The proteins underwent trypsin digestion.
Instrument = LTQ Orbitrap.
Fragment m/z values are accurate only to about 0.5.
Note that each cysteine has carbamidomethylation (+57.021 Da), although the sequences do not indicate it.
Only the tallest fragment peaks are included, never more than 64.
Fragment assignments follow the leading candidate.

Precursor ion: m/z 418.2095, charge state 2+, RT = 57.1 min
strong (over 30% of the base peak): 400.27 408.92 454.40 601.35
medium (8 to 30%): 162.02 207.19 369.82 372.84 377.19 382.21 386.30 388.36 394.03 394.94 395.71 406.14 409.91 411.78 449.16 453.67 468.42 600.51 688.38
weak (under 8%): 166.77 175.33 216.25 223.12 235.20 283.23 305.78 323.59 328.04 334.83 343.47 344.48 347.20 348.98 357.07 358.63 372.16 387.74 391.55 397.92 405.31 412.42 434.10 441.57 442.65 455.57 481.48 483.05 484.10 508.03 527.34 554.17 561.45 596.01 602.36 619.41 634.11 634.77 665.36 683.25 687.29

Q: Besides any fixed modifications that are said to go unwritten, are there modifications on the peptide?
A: Yes; oxidation on M3 and a heavy SILAC label on K7.

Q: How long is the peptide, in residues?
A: Residues: 7.

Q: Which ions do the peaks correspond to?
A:
m/z 454.40: y4
m/z 601.35: y5
m/z 688.38: y6
m/z 235.20: b2
m/z 382.21: b3
m/z 683.25: b6
m/z 283.23: y2-NH3
m/z 665.36: b6-H2O
m/z 207.19: a2
m/z 408.92: precursor-H2O++
m/z 455.57: y4 13C
m/z 602.36: y5 13C

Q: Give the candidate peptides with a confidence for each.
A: FSM[Oxidation]PGFK[Label:13C(6)]
Conf.: 98%